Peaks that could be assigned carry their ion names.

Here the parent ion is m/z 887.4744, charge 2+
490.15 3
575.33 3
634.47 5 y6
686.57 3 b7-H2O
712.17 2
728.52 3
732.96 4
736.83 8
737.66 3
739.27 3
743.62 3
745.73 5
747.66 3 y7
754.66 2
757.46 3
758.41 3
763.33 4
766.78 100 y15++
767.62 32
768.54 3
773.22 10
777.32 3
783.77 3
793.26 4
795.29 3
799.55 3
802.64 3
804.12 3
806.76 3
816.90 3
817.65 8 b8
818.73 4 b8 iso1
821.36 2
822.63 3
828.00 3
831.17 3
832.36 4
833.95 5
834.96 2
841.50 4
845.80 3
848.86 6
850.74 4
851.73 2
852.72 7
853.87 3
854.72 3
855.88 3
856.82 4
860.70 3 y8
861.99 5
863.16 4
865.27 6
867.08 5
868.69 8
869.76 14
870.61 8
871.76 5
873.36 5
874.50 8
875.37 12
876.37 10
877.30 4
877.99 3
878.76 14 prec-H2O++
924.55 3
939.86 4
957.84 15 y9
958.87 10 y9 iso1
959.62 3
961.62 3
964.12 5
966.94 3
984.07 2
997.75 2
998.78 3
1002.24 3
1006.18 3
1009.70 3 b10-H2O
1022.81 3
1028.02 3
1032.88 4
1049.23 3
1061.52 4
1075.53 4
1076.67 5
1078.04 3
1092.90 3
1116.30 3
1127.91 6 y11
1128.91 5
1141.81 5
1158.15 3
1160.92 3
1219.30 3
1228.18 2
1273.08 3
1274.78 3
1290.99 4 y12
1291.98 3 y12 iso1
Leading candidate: EIPGSYGLPLLGSISDR
Match probability: 95%
Mods: none | Elemental formula: C79H128N20O26 | Calculated monoisotopic mass: 1772.9309 Da | Precursor mass error: +1.9 ppm | Matched intensity: 32% | Bonds covered: 7 of 16 | Protein match: etheroleic acid synthase (CYP74J1, D8T6U4) | Measured neutral mass: 1772.934 Da

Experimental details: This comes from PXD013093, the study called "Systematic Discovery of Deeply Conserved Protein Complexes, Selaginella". The sample is from Selaginella moellendorffii. The sample: run type: fraction series; material: green tissue; extract: native protein extract, size exclusion chromatography; fraction: SEC fraction 12. The proteins had been digested by trypsin. Source instrument: Orbitrap Fusion Lumos. Fragment tolerance: 0.5 m/z.